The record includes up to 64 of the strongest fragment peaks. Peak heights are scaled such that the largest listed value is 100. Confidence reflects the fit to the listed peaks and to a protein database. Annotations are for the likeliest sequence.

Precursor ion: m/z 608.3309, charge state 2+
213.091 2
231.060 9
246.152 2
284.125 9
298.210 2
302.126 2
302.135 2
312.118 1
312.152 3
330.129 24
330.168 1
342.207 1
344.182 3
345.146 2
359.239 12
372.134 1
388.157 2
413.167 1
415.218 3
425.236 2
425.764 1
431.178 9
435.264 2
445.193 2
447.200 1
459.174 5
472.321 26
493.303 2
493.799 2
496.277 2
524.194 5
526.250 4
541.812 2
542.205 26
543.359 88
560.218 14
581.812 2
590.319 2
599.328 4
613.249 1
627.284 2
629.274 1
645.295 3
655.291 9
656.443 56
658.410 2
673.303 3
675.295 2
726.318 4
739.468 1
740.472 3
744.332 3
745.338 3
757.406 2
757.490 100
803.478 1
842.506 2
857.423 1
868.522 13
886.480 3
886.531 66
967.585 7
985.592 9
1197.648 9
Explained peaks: 246.152 [y2 +AR] | 359.239 [y3 +L] | 472.321 [y4 +L] | 543.359 [y5 +A] | 656.443 [y6 +I] | 757.490 [y7 +T] | 886.531 [y8 +E] | 985.592 [y9 +V] | 493.303 [y9²⁺] | 231.060 [b2 +DD] | 330.129 [b3 +V] | 459.174 [b4 +E] | 560.218 [b5 +T] | 673.303 [b6 +I] | 744.332 [b7 +A] | 857.423 [b8 +L] | 740.472 [y7-NH3] | 868.522 [y8-H2O] | 967.585 [y9-H2O] | 541.812 [y10-H2O²⁺] | 312.118 [b3-H2O] | 542.205 [b5-H2O] | 655.291 [b6-H2O] | 302.135 [a3] | 431.178 [a4] | 599.328 [p-H2O²⁺] | 298.210 [int. IAL] | 344.182 [int. ETI] | 415.218 [int. ETIA] | 445.193 [int. DVET]
Assignment: DDVETIALLAR [very high]
PTMs: none; Bond coverage: 8 of 10; Species: Akkermansia muciniphila; Measured neutral mass: 1214.647 Da

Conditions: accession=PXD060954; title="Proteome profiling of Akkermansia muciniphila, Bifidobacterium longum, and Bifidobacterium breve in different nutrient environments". The origin of the sample is Akkermansia muciniphila ATCC BAA-835. Digestion was done with trypsin. Recorded on timsTOF Pro.